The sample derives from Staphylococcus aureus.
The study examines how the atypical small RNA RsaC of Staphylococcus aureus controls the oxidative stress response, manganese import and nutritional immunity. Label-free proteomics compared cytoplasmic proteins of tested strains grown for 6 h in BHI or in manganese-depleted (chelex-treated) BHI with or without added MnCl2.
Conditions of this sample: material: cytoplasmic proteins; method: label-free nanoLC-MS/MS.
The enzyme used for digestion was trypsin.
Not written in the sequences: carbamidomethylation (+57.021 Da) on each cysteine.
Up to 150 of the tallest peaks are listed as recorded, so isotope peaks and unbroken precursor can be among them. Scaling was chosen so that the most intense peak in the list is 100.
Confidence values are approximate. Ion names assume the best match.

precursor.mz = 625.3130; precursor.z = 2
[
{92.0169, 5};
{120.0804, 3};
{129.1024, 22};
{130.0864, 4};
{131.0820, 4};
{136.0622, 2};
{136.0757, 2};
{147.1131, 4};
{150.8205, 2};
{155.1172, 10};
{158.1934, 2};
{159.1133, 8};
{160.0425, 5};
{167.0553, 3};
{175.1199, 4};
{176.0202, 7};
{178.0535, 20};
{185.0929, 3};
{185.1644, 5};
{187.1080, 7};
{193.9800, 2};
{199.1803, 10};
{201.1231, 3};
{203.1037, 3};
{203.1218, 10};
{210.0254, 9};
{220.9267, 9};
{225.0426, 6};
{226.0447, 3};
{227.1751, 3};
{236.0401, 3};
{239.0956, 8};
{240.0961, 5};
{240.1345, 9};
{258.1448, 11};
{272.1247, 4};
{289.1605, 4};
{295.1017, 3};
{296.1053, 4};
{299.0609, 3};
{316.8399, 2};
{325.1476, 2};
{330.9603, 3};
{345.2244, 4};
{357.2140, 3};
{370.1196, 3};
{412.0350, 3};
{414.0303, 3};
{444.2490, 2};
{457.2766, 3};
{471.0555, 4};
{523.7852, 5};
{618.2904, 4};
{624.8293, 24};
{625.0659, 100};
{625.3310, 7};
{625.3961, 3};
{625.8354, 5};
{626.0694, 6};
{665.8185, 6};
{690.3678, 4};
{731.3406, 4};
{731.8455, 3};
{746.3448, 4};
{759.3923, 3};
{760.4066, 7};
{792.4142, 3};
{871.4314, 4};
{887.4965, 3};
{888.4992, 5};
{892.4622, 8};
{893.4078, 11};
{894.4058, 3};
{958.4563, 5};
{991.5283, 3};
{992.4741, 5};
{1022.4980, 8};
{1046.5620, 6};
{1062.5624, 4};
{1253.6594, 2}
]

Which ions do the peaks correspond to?
175.12 (y1) | 289.16 (y2) | 618.29 (y5) | 746.34 (y6) | 893.41 (y7) | 992.47 (y8) | 258.14 (b3) | 357.21 (b4) | 240.13 (b3-18) | 131.08 (a2) | 120.08 (imm(F)) | 894.41 (y7 13C)

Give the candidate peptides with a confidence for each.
{"ASVVFQEAENR": "99%"}